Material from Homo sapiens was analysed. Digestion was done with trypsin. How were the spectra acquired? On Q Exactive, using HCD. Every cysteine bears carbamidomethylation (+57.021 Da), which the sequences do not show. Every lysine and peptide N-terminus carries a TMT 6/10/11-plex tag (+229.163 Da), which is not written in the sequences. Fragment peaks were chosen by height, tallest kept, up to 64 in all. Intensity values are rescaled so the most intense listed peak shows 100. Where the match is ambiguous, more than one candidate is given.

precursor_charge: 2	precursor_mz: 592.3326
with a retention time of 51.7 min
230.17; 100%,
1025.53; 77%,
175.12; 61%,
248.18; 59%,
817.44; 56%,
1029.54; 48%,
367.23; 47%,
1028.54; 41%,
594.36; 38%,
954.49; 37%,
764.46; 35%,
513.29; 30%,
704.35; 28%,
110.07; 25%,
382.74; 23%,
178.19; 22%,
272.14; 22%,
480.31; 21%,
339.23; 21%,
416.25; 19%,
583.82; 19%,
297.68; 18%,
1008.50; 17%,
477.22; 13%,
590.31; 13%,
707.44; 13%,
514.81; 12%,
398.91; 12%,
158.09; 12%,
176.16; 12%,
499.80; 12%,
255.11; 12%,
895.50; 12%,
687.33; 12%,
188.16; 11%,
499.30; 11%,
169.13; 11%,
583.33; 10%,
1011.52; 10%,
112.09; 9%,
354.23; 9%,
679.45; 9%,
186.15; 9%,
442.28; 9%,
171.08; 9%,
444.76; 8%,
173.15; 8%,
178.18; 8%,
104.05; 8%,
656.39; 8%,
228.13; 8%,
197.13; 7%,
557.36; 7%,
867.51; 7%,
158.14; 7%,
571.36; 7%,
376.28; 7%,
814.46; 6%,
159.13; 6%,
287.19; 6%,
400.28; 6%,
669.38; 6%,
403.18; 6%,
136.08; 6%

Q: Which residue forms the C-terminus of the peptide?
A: R (arginine).

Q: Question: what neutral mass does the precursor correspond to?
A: Using (m/z − 1.00728) × 2, the mass is 1182.651 Da.

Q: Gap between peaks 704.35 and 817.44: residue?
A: The interval measures 113.09 and matches leucine or isoleucine (L/I), residue mass 113.08.

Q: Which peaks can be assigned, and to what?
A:
104.05 → imm M
110.07 → imm H
112.09 → imm R-NH3
158.09 → y1-NH3
175.12 → y1
228.13 → int. LN
230.17 → tag ion
272.14 → y2-NH3
339.23 → a1
354.23 → b4++
367.23 → b1
382.74 → b5++
403.18 → y3-NH3
477.22 → y4
480.31 → b2
583.33 → precursor-H2O++
583.82 → precursor-NH3++
590.31 → y5
594.36 → b3
679.45 → a4
687.33 → y6-NH3
704.35 → y6
707.44 → b4
764.46 → b5
817.44 → y7
867.51 → a6
895.50 → b6

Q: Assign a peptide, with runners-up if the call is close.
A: HLNLGMNR
Reliability: very strong, 99%
Lower-ranked matches: nothing close

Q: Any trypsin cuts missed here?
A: Missed cleavages: none.